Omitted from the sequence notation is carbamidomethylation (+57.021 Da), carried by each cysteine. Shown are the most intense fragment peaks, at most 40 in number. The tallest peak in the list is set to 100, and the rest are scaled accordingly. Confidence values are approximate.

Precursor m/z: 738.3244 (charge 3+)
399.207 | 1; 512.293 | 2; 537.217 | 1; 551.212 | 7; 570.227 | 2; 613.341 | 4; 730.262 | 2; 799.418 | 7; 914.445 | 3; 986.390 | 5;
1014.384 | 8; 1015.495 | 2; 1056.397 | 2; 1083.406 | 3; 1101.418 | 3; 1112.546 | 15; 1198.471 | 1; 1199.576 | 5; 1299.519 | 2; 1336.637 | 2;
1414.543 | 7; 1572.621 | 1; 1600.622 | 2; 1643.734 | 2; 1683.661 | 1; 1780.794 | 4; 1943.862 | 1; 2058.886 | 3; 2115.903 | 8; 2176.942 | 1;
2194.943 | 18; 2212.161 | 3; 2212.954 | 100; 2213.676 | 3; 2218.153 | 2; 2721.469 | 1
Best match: PGDYHCFHSPTDWTISHR
Estimated probability: 99%
Elemental formula: C98H133N29O29S | Theoretical neutral mass: 2211.9545 Da | Precursor mass error: -1.4 ppm | Intensity explained: 86% | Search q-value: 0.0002 | Protein match: Phosphatidylserine decarboxylase proenzyme, mitochondrial (Pisd, Q8BSF4) | Protein positions: 257-274 | Organism: Mus musculus
Identified fragments:
399.207 | 1 (y(3)); 512.293 | 2 (y(4)); 537.217 | 1 (unknown); 551.212 | 7 (b(9)(2+)); 570.227 | 2 (b(5)); 613.341 | 4 (y(5)); 730.262 | 2 (b(6)); 799.418 | 7 (y(6)); 914.445 | 3 (y(7)); 986.390 | 5 (a(8));
1014.384 | 8 (b(8)); 1015.495 | 2 (y(8)); 1056.397 | 2 (unknown); 1083.406 | 3 (b(9)-H2O); 1101.418 | 3 (b(9)); 1112.546 | 15 (y(9)); 1198.471 | 1 (b(10)); 1199.576 | 5 (y(10)); 1299.519 | 2 (b(11)); 1336.637 | 2 (y(11));
1414.543 | 7 (b(12)); 1572.621 | 1 (a(13)); 1600.622 | 2 (b(13)); 1643.734 | 2 (y(13)); 1683.661 | 1 (b(14)-H2O); 1780.794 | 4 (y(14)); 1943.862 | 1 (y(15)); 2058.886 | 3 (y(16)); 2115.903 | 8 (y(17)); 2176.942 | 1 (unknown);
2194.943 | 18 (unknown); 2212.161 | 3 (unknown); 2212.954 | 100 (parent); 2213.676 | 3 (unknown); 2218.153 | 2 (unknown); 2721.469 | 1 (unknown)

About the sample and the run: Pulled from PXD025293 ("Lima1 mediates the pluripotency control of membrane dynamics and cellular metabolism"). The sample was sourced from Mus musculus. The proteins were cleaved with trypsin. Which instrument? timsTOF Pro. These are deconvoluted peaks, so an ion of higher charge, the precursor included, can appear at its 1+ m/z.